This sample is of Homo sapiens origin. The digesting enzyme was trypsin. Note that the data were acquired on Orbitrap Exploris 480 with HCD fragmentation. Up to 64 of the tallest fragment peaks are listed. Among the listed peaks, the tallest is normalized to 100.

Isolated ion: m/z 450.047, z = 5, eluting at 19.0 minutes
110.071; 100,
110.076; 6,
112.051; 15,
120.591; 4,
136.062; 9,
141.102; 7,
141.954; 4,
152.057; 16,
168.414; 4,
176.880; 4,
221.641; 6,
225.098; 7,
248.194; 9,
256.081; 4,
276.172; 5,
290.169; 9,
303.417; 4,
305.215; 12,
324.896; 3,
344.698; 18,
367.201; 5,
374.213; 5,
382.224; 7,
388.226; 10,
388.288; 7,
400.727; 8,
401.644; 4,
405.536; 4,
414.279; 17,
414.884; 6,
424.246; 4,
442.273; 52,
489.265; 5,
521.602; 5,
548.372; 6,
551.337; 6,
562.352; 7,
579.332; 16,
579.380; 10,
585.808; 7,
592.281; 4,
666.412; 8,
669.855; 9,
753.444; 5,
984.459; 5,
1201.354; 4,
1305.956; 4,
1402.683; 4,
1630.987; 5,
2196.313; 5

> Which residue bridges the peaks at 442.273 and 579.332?
Here the gap is 137.059, a match for histidine (H) with its residue mass of 137.059.

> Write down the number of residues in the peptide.
15 amino acid residues.

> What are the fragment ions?
y2 579.380, y3 666.412, y4 753.444, y6++ 489.265, b1 442.273, b1++ 221.641, b2 579.332, b2++ 290.169, b4++ 374.213, b8++ 585.808, y2-NH3 562.352, b10-H2O++ 669.855, a1 414.279, a2 551.337, internal SH 225.098, internal PAQTGH 592.281, immonium H 110.071, intact tag 305.215

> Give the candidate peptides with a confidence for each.
(tmtpro)-HHPAQTGHVSHSSQK(tmtpro) (confident, 99%)

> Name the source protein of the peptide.
PHD finger protein 3 (PHF3, Q92576), residues 611 to 625.

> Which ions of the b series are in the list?
b1, b2, b4 and b8.